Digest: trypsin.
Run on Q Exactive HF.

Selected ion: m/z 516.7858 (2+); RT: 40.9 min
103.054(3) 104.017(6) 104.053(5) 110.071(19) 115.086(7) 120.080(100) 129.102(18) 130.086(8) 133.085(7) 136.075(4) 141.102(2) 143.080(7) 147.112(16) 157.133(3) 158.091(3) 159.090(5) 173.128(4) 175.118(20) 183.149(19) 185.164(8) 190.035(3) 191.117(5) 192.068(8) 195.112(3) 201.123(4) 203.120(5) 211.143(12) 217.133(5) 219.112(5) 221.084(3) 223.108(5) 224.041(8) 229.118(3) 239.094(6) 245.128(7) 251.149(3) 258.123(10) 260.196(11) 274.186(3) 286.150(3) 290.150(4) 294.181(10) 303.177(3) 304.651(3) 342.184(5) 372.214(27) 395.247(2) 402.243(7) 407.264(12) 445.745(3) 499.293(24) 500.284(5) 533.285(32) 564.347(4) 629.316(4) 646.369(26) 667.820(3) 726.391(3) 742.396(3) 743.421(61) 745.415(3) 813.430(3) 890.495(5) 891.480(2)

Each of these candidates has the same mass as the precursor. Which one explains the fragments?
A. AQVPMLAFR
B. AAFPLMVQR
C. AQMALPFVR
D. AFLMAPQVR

Candidate B. Matched b and y ions stand at 1 for A, 12 for B, 2 for C and 5 for D.

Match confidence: firm
Ion assignments: [(120.080, "imm F"), (743.421, "y6"), (533.285, "y4"), (372.214, "y6++"), (646.369, "y5"), (175.118, "y1"), (183.149, "internal-PL-CO"), (211.143, "internal-PL"), (402.243, "y3"), (115.086, "a2"), (143.080, "b2"), (245.128, "internal-FP"), (191.117, "internal-AF-CO"), (890.495, "y7"), (342.184, "internal-PLM"), (500.284, "b5"), (217.133, "internal-FP-CO"), (219.112, "internal-AF"), (104.053, "imm M"), (290.150, "b3"), (303.177, "y2"), (286.150, "y2-NH3"), (726.391, "y6-NH3"), (158.091, "y1-NH3"), (445.745, "y7++")]